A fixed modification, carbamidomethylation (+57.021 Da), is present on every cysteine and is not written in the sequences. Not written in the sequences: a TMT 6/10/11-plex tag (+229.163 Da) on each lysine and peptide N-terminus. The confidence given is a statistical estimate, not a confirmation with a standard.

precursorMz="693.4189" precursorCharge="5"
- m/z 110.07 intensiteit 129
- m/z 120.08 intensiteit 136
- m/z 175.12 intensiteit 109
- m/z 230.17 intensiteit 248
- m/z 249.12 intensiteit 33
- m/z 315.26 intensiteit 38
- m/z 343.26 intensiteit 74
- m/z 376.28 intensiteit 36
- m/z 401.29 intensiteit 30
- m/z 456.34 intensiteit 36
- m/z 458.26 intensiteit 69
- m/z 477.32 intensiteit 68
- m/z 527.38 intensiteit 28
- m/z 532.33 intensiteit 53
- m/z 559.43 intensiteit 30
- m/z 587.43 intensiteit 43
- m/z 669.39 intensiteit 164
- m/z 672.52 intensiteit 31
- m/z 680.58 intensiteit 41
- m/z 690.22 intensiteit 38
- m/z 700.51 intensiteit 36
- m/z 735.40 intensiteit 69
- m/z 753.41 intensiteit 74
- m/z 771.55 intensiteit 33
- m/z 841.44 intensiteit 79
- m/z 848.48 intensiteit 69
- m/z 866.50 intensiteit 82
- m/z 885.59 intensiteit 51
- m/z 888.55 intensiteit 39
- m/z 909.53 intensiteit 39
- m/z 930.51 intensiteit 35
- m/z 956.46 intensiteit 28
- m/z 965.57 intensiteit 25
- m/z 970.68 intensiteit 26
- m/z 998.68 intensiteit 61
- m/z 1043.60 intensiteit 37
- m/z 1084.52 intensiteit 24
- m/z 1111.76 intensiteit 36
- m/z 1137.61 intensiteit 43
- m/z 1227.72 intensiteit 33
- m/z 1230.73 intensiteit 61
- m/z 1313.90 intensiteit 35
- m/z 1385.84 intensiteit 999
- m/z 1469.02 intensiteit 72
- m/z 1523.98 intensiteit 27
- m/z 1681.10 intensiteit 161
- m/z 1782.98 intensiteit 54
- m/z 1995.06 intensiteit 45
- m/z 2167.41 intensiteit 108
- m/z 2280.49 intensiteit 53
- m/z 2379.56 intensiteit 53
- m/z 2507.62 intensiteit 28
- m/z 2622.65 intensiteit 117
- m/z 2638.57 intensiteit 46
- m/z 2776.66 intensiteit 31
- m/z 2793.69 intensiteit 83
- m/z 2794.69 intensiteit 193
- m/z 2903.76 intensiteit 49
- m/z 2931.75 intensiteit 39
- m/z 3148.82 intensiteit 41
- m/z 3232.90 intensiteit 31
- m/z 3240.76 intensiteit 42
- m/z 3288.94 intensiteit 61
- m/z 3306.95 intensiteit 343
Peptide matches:
  KIANLLKPDKEIVQDGDHMIIR	99%
Mods: only the fixed ones | Chemical formula: C144[13C]16H272N36[15N]4O41S | Monoisotopic mass: 3462.0568 Da | Share of listed intensity explained: 44% | Organism: Homo sapiens
Labelled peaks: 230.17 -> cleaved tag, 2794.69 -> b(17), 669.39 -> y(5), 1681.10 -> b(9), 110.07 -> imm H, 2622.65 -> b(15), 175.12 -> y(1), 2167.41 -> b(11), 841.44 -> y(7), 1469.02 -> b(7), 998.68 -> b(5), 3288.94 -> b(21), 1782.98 -> y(13), 2280.49 -> b(12), 532.33 -> y(4), 2379.56 -> b(13), 885.59 -> b(4), 2903.76 -> a(18), 1995.06 -> y(15), 587.43 -> b(1), 2931.75 -> b(18), 1111.76 -> b(6), 700.51 -> b(2), 771.55 -> b(3), 672.52 -> a(2), 2776.66 -> b(17)-H2O, 401.29 -> y(3), 559.43 -> a(1), 956.46 -> y(8), 2507.62 -> b(14), 970.68 -> a(5), 1084.52 -> y(9)

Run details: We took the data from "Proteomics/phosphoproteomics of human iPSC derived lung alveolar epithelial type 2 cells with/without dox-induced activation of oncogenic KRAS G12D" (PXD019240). Origin (species): Homo sapiens. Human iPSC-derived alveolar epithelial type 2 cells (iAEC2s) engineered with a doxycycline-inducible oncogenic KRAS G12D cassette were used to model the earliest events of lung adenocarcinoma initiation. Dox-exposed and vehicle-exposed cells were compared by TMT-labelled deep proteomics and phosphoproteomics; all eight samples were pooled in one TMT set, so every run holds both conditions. Protease for the digest: trypsin. Which instrument? Q Exactive HF-X. The peak lists were processed by MaxQuant, which moves fragments of known charge to their 1+ m/z.